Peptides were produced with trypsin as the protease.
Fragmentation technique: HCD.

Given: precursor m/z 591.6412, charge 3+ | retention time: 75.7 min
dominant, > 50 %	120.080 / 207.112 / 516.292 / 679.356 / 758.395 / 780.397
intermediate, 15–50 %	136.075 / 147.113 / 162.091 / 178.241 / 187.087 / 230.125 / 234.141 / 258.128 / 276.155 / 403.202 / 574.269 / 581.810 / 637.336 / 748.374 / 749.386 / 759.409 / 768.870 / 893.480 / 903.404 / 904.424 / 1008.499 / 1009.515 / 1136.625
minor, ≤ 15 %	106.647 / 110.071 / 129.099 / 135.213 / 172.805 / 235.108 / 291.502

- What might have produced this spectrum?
    AWELHKDITYLNNR (confidence 0.99)

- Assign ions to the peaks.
  110.071 = H immonium, 136.075 = Y immonium, 230.125 = a2, 258.128 = b2, 403.202 = y3, 516.292 = y4, 637.336 = y10^2, 679.356 = y5, 748.374 = b6-NH3, 749.386 = y12-H2O^2, 758.395 = y12^2, 780.397 = y6, 893.480 = y7, 1008.499 = y8, 1136.625 = y9

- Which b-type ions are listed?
  b2.

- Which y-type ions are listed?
  y3, y4, y5, y6, y7, y8, y9, y10 and y12.

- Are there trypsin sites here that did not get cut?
  1 (after K6).